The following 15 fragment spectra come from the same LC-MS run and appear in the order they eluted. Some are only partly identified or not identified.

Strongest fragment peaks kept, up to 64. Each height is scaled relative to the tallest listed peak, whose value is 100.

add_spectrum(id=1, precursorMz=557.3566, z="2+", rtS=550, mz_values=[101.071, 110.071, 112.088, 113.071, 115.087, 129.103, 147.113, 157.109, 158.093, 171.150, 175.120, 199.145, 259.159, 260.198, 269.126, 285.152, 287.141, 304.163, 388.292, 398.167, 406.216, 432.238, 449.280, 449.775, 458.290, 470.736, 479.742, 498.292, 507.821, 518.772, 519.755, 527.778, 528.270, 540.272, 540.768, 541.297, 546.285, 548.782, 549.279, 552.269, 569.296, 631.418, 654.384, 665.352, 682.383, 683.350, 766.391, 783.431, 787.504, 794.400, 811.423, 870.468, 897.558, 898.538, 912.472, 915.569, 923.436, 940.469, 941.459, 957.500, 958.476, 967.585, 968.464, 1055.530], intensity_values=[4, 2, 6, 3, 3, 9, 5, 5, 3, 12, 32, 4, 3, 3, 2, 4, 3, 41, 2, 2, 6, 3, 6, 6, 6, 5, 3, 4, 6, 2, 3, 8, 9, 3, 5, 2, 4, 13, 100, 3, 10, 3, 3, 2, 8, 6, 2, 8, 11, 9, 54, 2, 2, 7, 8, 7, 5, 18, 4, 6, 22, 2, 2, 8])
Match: VVQGVKDKLK
Reliability: good
Precursor mass error: +6.2 ppm | Backbone bonds with an ion: 7 of 9 | Order not fixed by the main ion series: G4-V5, K6-D7
Interpreted peaks: 147.113: y1 +K, 260.198: y2 +L, 388.292: y3 +K, 631.418: y5 +KD, 787.504: y7 +GV, 915.569: y8 +Q, 458.290: y8²⁺, 507.821: y9²⁺ +V, 199.145: b2 +VV, 967.585: b9, 129.103: y1-H2O, 897.558: y8-H2O, 898.538: y8-NH3, 449.280: y8-H2O²⁺, 449.775: y8-NH3²⁺, 171.150: a2, 101.071: immonium Q
Likely co-fragmented peptide: RFQHIEER/2 at m/z 557.79, with 175.120: y1, 304.163: y2, 432.238: b3, 569.296: b4, 682.383: b5, 683.350: y5, 811.423: b6, 940.469: b7, 958.476: y7

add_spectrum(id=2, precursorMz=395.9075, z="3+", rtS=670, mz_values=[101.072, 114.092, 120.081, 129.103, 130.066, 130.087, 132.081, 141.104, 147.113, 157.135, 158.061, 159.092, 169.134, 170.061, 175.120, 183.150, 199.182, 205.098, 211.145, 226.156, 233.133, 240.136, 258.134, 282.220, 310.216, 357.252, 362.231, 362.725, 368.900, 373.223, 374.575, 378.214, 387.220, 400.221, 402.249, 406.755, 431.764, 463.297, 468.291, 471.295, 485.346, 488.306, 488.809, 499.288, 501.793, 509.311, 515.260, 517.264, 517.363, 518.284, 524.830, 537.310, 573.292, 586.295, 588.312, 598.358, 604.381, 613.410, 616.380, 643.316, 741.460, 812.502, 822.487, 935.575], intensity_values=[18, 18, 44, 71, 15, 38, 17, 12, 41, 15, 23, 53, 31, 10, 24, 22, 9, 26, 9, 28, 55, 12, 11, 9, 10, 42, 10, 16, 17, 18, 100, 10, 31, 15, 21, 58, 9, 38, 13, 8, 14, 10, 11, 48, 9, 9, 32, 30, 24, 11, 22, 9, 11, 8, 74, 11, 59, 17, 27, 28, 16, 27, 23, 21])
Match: M[Oxidation]IIAQQKPIK
Reliability: firm
Precursor mass error: +4.7 ppm | Backbone bonds with an ion: 7 of 9 | Order not fixed by the main ion series: M1-I2, P8-I9
Interpreted peaks: 147.113: y1 +K, 357.252: y3 +PI, 485.346: y4 +K, 613.410: y5 +Q, 741.460: y6 +Q, 812.502: y7 +A, 406.755: y7²⁺, 463.297: y8²⁺ +I, 129.103: y1-H2O, 130.087: y1-NH3, 362.725: y6-NH3²⁺, 310.216: b3-CH4SO, 509.311: b5-CH4SO, 233.133: a2, 374.575: prec-CH4SO³⁺, 101.072: immonium Q
Likely co-fragmented peptide: KAAEVVADQVR/3 at m/z 395.89, with 175.120: y1, 400.221: b4, 402.249: y3, 499.288: b5, 588.312: y5, 598.358: b6

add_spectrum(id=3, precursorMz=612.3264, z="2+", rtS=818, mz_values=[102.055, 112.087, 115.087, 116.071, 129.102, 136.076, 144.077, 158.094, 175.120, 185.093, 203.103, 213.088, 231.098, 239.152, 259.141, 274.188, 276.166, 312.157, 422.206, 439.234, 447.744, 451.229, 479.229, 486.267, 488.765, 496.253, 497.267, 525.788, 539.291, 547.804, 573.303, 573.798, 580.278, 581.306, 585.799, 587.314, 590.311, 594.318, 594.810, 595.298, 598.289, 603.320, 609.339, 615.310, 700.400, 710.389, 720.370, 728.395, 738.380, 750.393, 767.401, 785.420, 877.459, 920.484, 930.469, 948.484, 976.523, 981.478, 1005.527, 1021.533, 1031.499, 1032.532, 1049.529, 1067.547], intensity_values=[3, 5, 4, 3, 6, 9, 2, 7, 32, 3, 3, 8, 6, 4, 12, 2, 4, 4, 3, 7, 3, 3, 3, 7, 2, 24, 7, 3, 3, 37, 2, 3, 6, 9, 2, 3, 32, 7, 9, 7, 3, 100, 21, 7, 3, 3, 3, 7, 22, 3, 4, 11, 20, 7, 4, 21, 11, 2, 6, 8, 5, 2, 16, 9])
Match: ETVREIGYTR
Reliability: firm
Precursor mass error: +6.2 ppm | Backbone bonds with an ion: 9 of 9 | Order not fixed by the main ion series: none
Interpreted peaks: 175.120: y1 +R, 276.166: y2 +T, 439.234: y3 +Y, 496.253: y4 +G, 609.339: y5 +I, 738.380: y6 +E, 447.744: y7²⁺ +R, 547.804: y9²⁺ +TV, 231.098: b2 +ET, 486.267: b4 +VR, 615.310: b5 +E, 728.395: b6 +I, 785.420: b7 +G, 948.484: b8 +Y, 1049.529: b9 +T, 158.094: y1-NH3, 259.141: y2-NH3, 422.206: y3-NH3, 479.229: y4-NH3, 720.370: y6-H2O, 877.459: y7-NH3, 976.523: y8-NH3, 488.765: y8-NH3²⁺, 539.291: y9-NH3²⁺, 213.088: b2-H2O, 312.157: b3-H2O, 598.289: b5-NH3, 710.389: b6-H2O, 767.401: b7-H2O, 930.469: b8-H2O, 102.055: a1, 203.103: a2, 587.314: a5, 700.400: a6, 920.484: a8, 1021.533: a9, 603.320: prec-H2O²⁺, 112.087: immonium R-NH3, 136.076: immonium Y

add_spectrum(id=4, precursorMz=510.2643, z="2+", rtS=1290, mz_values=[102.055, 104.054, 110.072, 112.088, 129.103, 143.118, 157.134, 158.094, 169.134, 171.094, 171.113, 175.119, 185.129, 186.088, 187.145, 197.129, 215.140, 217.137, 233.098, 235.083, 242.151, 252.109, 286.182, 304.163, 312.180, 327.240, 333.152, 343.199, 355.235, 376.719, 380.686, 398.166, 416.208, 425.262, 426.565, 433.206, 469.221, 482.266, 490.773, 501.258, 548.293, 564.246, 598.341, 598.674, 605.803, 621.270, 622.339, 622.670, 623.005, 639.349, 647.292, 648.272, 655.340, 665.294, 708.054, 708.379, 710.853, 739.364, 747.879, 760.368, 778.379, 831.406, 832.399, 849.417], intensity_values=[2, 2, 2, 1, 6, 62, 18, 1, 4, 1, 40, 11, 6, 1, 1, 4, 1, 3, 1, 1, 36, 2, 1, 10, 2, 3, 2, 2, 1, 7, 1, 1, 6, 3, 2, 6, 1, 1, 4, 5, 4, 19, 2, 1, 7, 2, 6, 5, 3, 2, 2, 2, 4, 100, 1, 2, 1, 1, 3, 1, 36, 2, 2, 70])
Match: GIAITMEER
Reliability: firm
Precursor mass error: +2.3 ppm | Backbone bonds with an ion: 7 of 8 | Order not fixed by the main ion series: G1-I2
Interpreted peaks: 175.119: y1 +R, 304.163: y2 +E, 433.206: y3 +E, 564.246: y4 +M, 665.294: y5 +T, 333.152: y5²⁺, 778.379: y6 +I, 849.417: y7 +A, 171.113: b2 +GI, 242.151: b3 +A, 355.235: b4 +I, 158.094: y1-NH3, 648.272: y5-NH3, 760.368: y6-H2O, 380.686: y6-H2O²⁺, 831.406: y7-H2O, 416.208: y7-H2O²⁺, 143.118: a2, 327.240: a4, 501.258: prec-H2O²⁺, 157.134: internal IA-CO, 185.129: internal IA, 187.145: internal IT-CO, 197.129: internal IT-H2O, 215.140: internal IT, 233.098: internal TM, 102.055: immonium E, 104.054: immonium M, 112.088: immonium R-NH3

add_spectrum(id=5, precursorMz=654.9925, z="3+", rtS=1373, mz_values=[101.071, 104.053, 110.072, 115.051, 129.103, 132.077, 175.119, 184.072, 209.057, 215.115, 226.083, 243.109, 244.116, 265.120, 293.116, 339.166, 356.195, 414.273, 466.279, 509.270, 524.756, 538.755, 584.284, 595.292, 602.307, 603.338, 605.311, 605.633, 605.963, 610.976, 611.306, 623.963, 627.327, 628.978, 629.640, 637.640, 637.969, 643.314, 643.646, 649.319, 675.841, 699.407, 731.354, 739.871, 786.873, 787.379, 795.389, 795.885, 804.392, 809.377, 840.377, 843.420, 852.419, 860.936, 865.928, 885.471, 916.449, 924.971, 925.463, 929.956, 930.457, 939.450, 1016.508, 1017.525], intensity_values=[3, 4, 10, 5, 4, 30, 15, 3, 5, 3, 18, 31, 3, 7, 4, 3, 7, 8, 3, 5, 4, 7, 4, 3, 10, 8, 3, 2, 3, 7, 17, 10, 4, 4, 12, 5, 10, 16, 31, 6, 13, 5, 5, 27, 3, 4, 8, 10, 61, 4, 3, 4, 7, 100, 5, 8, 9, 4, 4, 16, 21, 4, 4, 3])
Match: NQLEQFWREEHYKR
Reliability: firm
Precursor mass error: +3.1 ppm | Backbone bonds with an ion: 10 of 13 | Order not fixed by the main ion series: R8-E10, Y12-K13
Interpreted peaks: 175.119: y1 +R, 466.279: y3 +YK, 603.338: y4 +H, 1017.525: y7 +REE, 509.270: y7²⁺, 602.307: y8²⁺ +W, 675.841: y9²⁺ +F, 739.871: y10²⁺ +Q, 804.392: y11²⁺ +E, 860.936: y12²⁺ +L, 924.971: y13²⁺ +Q, 243.109: b2 +NQ, 356.195: b3 +L, 843.420: y6-H2O, 731.354: y10-NH3²⁺, 795.389: y11-H2O²⁺, 795.885: y11-NH3²⁺, 852.419: y12-NH3²⁺, 916.449: y13-NH3²⁺, 226.083: b2-NH3, 339.166: b3-NH3, 215.115: a2, 649.319: prec-NH3³⁺, 101.071: immonium Q, 110.072: immonium H
Likely co-fragmented peptide: EYMGEGIDPAVK/2 at m/z 654.81, with 293.116: b2, 414.273: y4, 699.407: y7, 885.471: y9, 1016.508: y10

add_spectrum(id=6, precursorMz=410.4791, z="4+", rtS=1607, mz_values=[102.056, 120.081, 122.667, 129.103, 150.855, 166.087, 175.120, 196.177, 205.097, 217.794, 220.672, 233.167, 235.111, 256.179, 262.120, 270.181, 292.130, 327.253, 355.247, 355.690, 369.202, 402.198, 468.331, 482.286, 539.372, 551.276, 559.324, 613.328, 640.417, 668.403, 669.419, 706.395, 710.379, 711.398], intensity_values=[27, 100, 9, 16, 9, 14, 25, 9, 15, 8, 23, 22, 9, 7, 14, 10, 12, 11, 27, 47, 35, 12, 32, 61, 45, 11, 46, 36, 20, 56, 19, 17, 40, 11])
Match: VRVLAEFNPMLGHR
Reliability: firm
Precursor mass error: +3.0 ppm | Backbone bonds with an ion: 10 of 13 | Order not fixed by the main ion series: V1-R2, F7-N8, G12-H13
Interpreted peaks: 175.120: y1 +R, 369.202: y3 +GH, 482.286: y4 +L, 613.328: y5 +M, 710.379: y6 +P, 355.690: y6²⁺, 256.179: b2 +VR, 355.247: b3 +V, 468.331: b4 +L, 539.372: b5 +A, 668.403: b6 +E, 327.253: a3, 640.417: a6, 262.120: internal FN, 102.056: immonium E, 120.081: immonium F

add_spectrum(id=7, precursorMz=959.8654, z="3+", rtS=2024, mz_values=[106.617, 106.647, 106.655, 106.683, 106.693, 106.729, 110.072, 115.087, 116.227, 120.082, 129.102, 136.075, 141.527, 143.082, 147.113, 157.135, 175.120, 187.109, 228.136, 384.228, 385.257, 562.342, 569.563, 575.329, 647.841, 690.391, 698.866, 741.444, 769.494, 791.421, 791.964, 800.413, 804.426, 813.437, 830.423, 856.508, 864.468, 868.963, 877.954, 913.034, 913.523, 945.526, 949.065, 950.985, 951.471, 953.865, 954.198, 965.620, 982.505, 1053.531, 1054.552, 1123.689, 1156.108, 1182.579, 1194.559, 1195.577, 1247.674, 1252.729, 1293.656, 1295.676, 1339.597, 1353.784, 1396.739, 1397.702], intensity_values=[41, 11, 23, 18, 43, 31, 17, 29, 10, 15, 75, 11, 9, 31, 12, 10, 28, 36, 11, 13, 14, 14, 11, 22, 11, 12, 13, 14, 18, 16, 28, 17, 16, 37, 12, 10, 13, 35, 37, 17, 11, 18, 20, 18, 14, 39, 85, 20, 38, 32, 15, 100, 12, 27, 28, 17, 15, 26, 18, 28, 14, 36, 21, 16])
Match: RFVTVSTFDEITKTEPEKSLLVPLK
Reliability: good
Precursor mass error: -5.4 ppm | Backbone bonds with an ion: 10 of 24 | Order not fixed by the main ion series: R1-S6, T7-D9, P16-K18, S19-L24
Interpreted peaks: 147.113: y1 +K, 385.257: y7²⁺, 1123.689: y10 +PEK, 1252.729: y11 +E, 1353.784: y12 +T, 741.444: y13²⁺ +K, 791.964: y14²⁺ +T, 913.034: y16²⁺ +EI, 690.391: b6, 1053.531: b9 +TFD, 1182.579: b10 +E, 1295.676: b11 +I, 698.866: b12²⁺ +T, 813.437: b14²⁺ +KT, 877.954: b15²⁺ +E, 129.102: y1-H2O, 804.426: b14-H2O²⁺, 868.963: b15-H2O²⁺, 982.505: b17-NH3²⁺, 953.865: prec-H2O³⁺, 954.198: prec-NH3³⁺, 187.109: internal VS, 120.082: immonium F

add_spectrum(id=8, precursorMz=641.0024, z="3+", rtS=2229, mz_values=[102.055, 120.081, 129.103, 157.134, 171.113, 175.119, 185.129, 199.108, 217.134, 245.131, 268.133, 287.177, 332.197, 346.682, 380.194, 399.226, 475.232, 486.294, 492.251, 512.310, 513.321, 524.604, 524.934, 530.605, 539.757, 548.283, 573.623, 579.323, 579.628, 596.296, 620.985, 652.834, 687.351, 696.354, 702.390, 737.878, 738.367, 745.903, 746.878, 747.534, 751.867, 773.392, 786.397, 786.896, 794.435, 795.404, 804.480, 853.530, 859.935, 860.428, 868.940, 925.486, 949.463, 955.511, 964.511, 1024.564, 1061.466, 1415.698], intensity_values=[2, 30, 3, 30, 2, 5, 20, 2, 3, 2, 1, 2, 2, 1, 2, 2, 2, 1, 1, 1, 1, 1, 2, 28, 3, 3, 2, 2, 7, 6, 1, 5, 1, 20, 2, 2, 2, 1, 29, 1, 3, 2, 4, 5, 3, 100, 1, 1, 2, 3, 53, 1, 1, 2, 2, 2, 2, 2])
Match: AIFPTSLIEQEMTRER
Reliability: firm
Precursor mass error: +4.1 ppm | Backbone bonds with an ion: 11 of 15 | Order not fixed by the main ion series: Q10-E11, M12-E15
Interpreted peaks: 175.119: y1 +R, 346.682: y5²⁺, 949.463: y7 +QE, 475.232: y7²⁺, 539.757: y8²⁺ +E, 596.296: y9²⁺ +I, 652.834: y10²⁺ +L, 696.354: y11²⁺ +S, 746.878: y12²⁺ +T, 795.404: y13²⁺ +P, 530.605: y13³⁺, 868.940: y14²⁺ +F, 579.628: y14³⁺, 925.486: y15²⁺ +I, 185.129: b2 +AI, 332.197: b3 +F, 1061.466: y8-NH3, 687.351: y11-H2O²⁺, 737.878: y12-H2O²⁺, 738.367: y12-NH3²⁺, 786.397: y13-H2O²⁺, 786.896: y13-NH3²⁺, 859.935: y14-H2O²⁺, 860.428: y14-NH3²⁺, 157.134: a2, 171.113: internal PT-CO, 199.108: internal PT, 217.134: internal FP-CO, 245.131: internal FP, 399.226: internal PTSL, 512.310: internal PTSLI, 102.055: immonium E, 120.081: immonium F

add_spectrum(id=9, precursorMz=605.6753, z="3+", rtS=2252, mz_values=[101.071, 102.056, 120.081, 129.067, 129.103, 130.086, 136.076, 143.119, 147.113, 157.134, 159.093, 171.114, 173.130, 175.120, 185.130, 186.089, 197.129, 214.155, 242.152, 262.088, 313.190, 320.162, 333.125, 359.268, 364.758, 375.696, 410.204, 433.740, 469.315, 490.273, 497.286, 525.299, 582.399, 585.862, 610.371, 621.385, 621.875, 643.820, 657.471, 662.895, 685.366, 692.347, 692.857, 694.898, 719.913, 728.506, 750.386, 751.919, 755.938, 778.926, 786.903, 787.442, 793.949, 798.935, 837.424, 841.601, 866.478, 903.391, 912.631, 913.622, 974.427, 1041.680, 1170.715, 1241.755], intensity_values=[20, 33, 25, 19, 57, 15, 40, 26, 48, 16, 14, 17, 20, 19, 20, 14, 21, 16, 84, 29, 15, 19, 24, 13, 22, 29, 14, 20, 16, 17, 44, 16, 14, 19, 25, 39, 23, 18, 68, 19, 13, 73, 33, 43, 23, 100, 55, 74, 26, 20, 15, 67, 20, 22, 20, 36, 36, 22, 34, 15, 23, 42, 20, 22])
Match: AGLANM[Oxidation]AEEALAGLKVIK
Reliability: firm
Precursor mass error: +3.8 ppm | Backbone bonds with an ion: 13 of 17 | Order not fixed by the main ion series: A1-G2, G13-K15, V16-I17
Interpreted peaks: 147.113: y1 +K, 359.268: y3 +VI, 657.471: y6 +GLK, 728.506: y7 +A, 364.758: y7²⁺, 841.601: y8 +L, 912.631: y9 +A, 1041.680: y10 +E, 1170.715: y11 +E, 585.862: y11²⁺, 1241.755: y12 +A, 621.385: y12²⁺, 694.898: y13²⁺ +M[Oxidation], 751.919: y14²⁺ +N, 787.442: y15²⁺ +A, 525.299: y15³⁺, 129.067: b2 +AG, 242.152: b3 +L, 313.190: b4 +A, 903.391: b9, 974.427: b10 +A, 129.103: y1-H2O, 130.086: y1-NH3, 662.895: y13-CH4SO²⁺, 778.926: y15-NH3²⁺, 410.204: b5-NH3, 101.071: a2, 214.155: a3, 143.119: internal GL-CO, 157.134: internal LA-CO, 171.114: internal GL, 185.130: internal LA, 186.089: internal AN, 262.088: internal NM[Oxidation], 333.125: internal ANM[Oxidation], 102.056: immonium E

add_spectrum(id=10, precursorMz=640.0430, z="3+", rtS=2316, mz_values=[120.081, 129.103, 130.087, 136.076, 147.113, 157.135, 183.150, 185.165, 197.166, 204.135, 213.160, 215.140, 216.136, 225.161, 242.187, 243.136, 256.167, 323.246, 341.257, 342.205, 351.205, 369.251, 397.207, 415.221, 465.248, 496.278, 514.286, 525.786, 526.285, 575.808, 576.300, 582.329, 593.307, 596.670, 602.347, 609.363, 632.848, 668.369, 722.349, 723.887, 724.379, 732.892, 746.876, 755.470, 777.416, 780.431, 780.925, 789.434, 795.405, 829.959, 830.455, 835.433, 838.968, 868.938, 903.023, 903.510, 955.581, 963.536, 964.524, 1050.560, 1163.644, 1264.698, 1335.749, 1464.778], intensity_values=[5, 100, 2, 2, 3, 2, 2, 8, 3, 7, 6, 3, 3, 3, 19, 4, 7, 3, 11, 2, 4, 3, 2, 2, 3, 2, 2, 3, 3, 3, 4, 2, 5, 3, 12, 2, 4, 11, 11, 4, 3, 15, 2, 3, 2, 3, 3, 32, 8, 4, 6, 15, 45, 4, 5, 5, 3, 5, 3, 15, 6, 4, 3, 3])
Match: LKVLEATLSKIEQNFGK
Reliability: firm
Precursor mass error: +7.1 ppm | Backbone bonds with an ion: 16 of 16 | Order not fixed by the main ion series: none
Interpreted peaks: 147.113: y1 +K, 204.135: y2 +G, 351.205: y3 +F, 465.248: y4 +N, 593.307: y5 +Q, 722.349: y6 +E, 835.433: y7 +I, 963.536: y8 +K, 1050.560: y9 +S, 525.786: y9²⁺, 1163.644: y10 +L, 582.329: y10²⁺, 1264.698: y11 +T, 632.848: y11²⁺, 1335.749: y12 +A, 668.369: y12²⁺, 1464.778: y13 +E, 732.892: y13²⁺, 789.434: y14²⁺ +L, 838.968: y15²⁺ +V, 903.023: y16²⁺ +K, 602.347: y16³⁺, 242.187: b2 +LK, 341.257: b3 +V, 755.470: b7, 955.581: b9 +LS, 129.103: y1-H2O, 130.087: y1-NH3, 723.887: y13-H2O²⁺, 724.379: y13-NH3²⁺, 780.431: y14-H2O²⁺, 780.925: y14-NH3²⁺, 829.959: y15-H2O²⁺, 830.455: y15-NH3²⁺, 225.161: b2-NH3, 323.246: b3-H2O, 185.165: internal VL-CO, 213.160: internal VL, 215.140: internal TL, 216.136: internal SK, 243.136: internal LE, 342.205: internal VLE, 415.221: internal LEAT, 120.081: immonium F, 526.285: y9²⁺ 13C

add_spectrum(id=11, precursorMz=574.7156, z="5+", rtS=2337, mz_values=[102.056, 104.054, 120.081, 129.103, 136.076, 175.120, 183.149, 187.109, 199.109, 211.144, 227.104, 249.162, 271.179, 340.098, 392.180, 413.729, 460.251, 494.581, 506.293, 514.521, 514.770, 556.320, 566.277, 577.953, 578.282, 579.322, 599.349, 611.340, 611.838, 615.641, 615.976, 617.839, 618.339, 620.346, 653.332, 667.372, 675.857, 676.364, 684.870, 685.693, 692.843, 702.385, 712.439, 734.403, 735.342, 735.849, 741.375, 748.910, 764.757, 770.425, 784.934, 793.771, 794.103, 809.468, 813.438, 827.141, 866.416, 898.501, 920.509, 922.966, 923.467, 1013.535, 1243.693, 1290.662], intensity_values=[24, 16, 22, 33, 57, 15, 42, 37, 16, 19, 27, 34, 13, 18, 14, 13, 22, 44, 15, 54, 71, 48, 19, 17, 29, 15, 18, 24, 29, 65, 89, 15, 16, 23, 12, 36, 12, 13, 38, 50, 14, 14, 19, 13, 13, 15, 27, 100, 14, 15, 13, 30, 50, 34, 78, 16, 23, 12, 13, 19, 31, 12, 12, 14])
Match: LYDVAEEIKLDIVEQTLAHTKPTSR
Reliability: good
Precursor mass error: +6.4 ppm | Backbone bonds with an ion: 9 of 24 | Order not fixed by the main ion series: L1-D3, A5-I12, T16-A18, H19-K21, P22-S24
Interpreted peaks: 175.120: y1 +R, 460.251: y4 +PTS, 413.729: y7²⁺ +HTK, 556.320: y10²⁺ +TLA, 620.346: y11²⁺ +Q, 684.870: y12²⁺ +E, 734.403: y13²⁺ +V, 793.771: y21³⁺, 392.180: b3 +LYD, 611.340: y11-H2O²⁺, 611.838: y11-NH3²⁺, 675.857: y12-H2O²⁺, 676.364: y12-NH3²⁺, 1013.535: b18-H2O²⁺, 249.162: a2, 102.056: immonium E, 136.076: immonium Y, 794.103: y21³⁺ 13C

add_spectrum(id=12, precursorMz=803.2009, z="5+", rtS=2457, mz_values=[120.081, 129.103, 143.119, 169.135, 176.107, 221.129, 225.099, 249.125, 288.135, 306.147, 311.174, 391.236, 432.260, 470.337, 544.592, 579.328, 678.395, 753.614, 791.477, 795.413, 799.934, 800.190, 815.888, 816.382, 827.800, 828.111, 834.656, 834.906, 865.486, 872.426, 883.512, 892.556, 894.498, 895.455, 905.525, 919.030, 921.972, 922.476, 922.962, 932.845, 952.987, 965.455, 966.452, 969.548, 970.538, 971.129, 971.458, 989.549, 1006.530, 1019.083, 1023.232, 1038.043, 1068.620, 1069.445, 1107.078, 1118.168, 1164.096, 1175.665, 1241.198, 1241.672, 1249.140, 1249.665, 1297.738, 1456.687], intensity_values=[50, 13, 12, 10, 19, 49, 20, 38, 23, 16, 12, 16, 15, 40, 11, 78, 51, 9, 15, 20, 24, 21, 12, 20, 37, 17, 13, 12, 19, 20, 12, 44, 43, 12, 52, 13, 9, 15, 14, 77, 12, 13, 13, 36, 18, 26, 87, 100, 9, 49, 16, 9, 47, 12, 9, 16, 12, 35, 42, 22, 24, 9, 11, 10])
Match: SHM[Oxidation]VMPHGIHATISDLVTQAHVGMDNDPVNLVFSAVR
Reliability: tentative
Competing matches: SHMVM[Oxidation]PHGIHATISDLVTQAHVGMDNDPVNLVFSAVR, tentative
Interpreted peaks (best match): 432.260: y4, 579.328: y5 +F, 678.395: y6 +V, 791.477: y7 +L, 905.525: y8 +N, 1249.140: y23²⁺, 225.099: b2 +SH, 815.888: b15²⁺, 872.426: b16²⁺ +L, 921.972: b17²⁺ +V, 971.129: b27³⁺, 288.135: internal FSA-H2O, 306.147: internal FSA, 311.174: internal PVN, 120.081: immonium F, 922.476: b17²⁺ 13C, 971.458: b27³⁺ 13C

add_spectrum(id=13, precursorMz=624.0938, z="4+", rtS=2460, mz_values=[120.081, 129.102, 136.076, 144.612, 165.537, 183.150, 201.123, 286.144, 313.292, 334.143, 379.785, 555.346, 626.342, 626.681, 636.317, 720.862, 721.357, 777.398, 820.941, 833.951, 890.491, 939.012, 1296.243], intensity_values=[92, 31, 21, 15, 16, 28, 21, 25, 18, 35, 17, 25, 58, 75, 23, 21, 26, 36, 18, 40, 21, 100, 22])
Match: FADLGIPLLIDEMRKNGAHLNR
Reliability: good
Precursor mass error: +5.6 ppm | Backbone bonds with an ion: 6 of 21 | Order not fixed by the main ion series: F1-D3, L4-I6, D11-R22
Interpreted peaks: 720.862: y12²⁺, 777.398: y13²⁺ +I, 833.951: y14²⁺ +L, 890.491: y15²⁺ +L, 939.012: y16²⁺ +P, 626.342: y16³⁺, 334.143: b3 +FAD, 120.081: immonium F, 626.681: y16³⁺ 13C

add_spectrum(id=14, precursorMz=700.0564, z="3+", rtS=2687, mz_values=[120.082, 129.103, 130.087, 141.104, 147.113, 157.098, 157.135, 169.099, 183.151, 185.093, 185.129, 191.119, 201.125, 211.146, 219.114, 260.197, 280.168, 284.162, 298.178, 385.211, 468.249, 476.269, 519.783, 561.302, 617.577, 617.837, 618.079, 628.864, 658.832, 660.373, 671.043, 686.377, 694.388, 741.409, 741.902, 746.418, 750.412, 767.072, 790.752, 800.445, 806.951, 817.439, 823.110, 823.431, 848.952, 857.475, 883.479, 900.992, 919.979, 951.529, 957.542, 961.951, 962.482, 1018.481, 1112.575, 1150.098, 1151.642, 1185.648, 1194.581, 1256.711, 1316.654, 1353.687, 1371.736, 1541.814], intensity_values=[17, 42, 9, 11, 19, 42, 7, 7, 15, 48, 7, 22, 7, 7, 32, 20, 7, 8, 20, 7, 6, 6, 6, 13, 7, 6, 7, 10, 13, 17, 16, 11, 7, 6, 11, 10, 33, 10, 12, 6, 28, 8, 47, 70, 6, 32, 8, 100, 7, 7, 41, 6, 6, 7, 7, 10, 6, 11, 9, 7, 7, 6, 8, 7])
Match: SPLSTLQDAEVERVLAELK
Reliability: firm
Precursor mass error: +7.4 ppm | Backbone bonds with an ion: 10 of 18 | Order not fixed by the main ion series: A9-E17
Interpreted peaks: 147.113: y1 +K, 260.197: y2 +L, 1256.711: y11, 628.864: y11²⁺, 1371.736: y12 +D, 686.377: y12²⁺, 750.412: y13²⁺ +Q, 806.951: y14²⁺ +L, 857.475: y15²⁺ +T, 900.992: y16²⁺ +S, 957.542: y17²⁺ +L, 671.043: y18³⁺ +P, 185.093: b2 +SP, 298.178: b3 +L, 385.211: b4 +S, 919.979: b17²⁺, 129.103: y1-H2O, 130.087: y1-NH3, 741.409: y13-H2O²⁺, 741.902: y13-NH3²⁺, 848.952: y15-NH3²⁺, 280.168: b3-H2O, 468.249: b5-H2O, 157.098: a2, 694.388: prec-NH3³⁺, 157.135: internal LA-CO, 183.151: internal PL-CO, 185.129: internal LA, 201.125: internal LS, 211.146: internal PL
Likely co-fragmented peptide: AFLPASLVERGYVEDLSKYVGETVR/4 at m/z 700.38, with 219.114: b2, 561.302: y5, 660.373: y6, 823.431: y7, 951.529: y8, 1151.642: y10

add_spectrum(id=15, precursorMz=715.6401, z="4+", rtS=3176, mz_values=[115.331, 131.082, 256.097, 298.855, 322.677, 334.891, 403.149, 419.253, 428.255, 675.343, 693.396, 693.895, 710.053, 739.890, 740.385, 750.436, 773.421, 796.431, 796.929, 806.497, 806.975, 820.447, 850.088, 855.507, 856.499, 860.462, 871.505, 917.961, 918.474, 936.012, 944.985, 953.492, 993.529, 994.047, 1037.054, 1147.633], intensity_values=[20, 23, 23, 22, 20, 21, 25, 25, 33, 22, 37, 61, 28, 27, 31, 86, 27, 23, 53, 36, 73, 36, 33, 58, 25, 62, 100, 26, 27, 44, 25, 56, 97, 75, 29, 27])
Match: SLRQVVTAVADGAIAAVSAEKYLEQNR
Reliability: tentative
Interpreted peaks: 739.890: y13²⁺, 796.431: y14²⁺ +I, 860.462: y16²⁺ +GA, 917.961: y17²⁺ +D, 953.492: y18²⁺ +A, 855.507: b8, 428.255: b8²⁺, 944.985: y18-NH3²⁺, 419.253: b8-H2O²⁺, 740.385: y13²⁺ 13C

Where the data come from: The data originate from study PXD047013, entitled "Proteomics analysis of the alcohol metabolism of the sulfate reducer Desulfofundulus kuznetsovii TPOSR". Sample organism: Desulfofundulus sp. TPOSR. Conditions of this sample: strain: TPOSR (DSM 110707); genome: GCF_011393055.1; material: cells; treatment: lactate (20 mM) as electron donor; time: mid-exponential phase. Proteolysis: trypsin. Instrument: Orbitrap Exploris 480; fragmentation: HCD.